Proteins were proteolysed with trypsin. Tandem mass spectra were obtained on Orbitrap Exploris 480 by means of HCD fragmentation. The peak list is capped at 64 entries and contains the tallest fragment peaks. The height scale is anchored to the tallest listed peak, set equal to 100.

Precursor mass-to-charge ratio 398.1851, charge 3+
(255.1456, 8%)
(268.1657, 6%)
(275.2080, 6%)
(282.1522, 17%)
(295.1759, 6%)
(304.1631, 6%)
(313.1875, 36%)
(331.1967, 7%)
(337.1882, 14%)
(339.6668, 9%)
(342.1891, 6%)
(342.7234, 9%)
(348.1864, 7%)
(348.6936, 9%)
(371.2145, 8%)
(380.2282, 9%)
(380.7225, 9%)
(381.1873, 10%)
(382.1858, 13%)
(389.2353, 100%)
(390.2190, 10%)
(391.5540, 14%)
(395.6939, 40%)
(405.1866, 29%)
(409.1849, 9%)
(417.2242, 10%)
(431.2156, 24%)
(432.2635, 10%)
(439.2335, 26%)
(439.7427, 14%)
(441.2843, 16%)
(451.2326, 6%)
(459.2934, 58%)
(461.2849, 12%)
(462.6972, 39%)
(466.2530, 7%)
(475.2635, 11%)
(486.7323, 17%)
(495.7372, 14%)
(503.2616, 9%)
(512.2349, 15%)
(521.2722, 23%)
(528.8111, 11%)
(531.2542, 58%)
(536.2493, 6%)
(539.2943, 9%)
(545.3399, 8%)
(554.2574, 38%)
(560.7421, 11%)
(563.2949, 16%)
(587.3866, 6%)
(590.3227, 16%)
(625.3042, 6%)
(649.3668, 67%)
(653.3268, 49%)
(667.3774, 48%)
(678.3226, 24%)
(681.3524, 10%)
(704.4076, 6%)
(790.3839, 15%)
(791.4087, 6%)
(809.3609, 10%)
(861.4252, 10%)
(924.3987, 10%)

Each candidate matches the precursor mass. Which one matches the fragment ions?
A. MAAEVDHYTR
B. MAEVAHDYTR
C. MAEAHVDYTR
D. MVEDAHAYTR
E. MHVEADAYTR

It is C, MAEAHVDYTR. Matching the b and y ions to the spectrum gives 5 for A, 6 for B, 9 for C, 2 for D and 3 for E.

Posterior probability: 0.99
Peaks accounted for: y3 at 439.2335 | y4 at 554.2574 | y5 at 653.3268 | y6 at 790.3839 | y6^2+ at 395.6939 | y7 at 861.4252 | y7^2+ at 431.2156 | y8^2+ at 495.7372 | y9^2+ at 531.2542 | y4-H2O at 536.2493 | y8-H2O^2+ at 486.7323 | internal AEAH at 409.1849
Likely co-fragmented peptide: GNVDMDMKER/3 at m/z 398.85, with y2 at 304.1631 | y4 at 563.2949 | y5 at 678.3226 | y6 at 809.3609 | y7 at 924.3987